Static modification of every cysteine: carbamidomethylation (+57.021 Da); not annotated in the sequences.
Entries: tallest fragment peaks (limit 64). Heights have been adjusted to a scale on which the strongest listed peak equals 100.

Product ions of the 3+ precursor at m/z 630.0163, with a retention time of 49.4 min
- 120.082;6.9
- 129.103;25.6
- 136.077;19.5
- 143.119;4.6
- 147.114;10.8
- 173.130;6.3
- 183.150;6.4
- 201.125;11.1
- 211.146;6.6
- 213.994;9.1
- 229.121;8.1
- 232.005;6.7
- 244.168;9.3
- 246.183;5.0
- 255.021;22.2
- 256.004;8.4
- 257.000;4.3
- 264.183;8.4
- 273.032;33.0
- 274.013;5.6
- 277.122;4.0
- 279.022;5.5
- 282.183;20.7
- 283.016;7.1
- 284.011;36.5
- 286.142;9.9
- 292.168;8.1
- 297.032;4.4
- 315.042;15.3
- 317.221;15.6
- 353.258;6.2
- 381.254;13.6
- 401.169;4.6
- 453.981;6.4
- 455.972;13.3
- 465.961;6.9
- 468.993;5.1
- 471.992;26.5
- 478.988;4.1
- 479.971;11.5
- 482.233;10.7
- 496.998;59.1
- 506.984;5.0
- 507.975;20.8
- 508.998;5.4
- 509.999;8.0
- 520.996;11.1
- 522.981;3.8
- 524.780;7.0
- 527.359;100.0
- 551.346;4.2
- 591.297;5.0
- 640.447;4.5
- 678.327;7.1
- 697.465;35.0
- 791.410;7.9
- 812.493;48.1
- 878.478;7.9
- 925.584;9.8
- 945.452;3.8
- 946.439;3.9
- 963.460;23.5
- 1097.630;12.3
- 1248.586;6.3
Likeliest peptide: YKNGQSLGDLDGIPIAVK, near certain, 99%
Chemical formula: C84H138N22O27 | Monoisotopic mass: 1887.0102 Da | Backbone bonds with an ion: 12 of 17 | Protein: Glutamyl-tRNA(Gln) amidotransferase subunit A, mitochondrial (QRSL1, Q9H0R6) | Organism: Homo sapiens | Stretches of unproven order: Y1-K2, N3-Q5, G8-D9, P14-I15
Fragment annotation: 129.10 y1-H2O+, 136.08 immonium Y, 147.11 y1+, 173.13 int. SL-CO, 183.15 int. IP-CO, 201.13 int. SL, 211.15 int. IP, 229.12 int. DL, 246.18 y2+, 264.18 y5++, 282.18 int. PIA, 286.14 int. LGD, 292.17 b2+, 317.22 y3+, 381.25 int. GIPI, 401.17 int. GDLD, 482.23 b9++, 527.36 y5+, 591.30 b5+, 640.45 y6+, 678.33 b6+, 697.47 y7+, 791.41 b7+, 812.49 y8+, 925.58 y9+, 945.45 b9-H2O+, 946.44 b9-NH3+, 963.46 b9+, 1097.63 y11+, 1248.59 b12+

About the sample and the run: Source organism: Homo sapiens. The enzyme used for digestion was trypsin. Fragmentation used: HCD.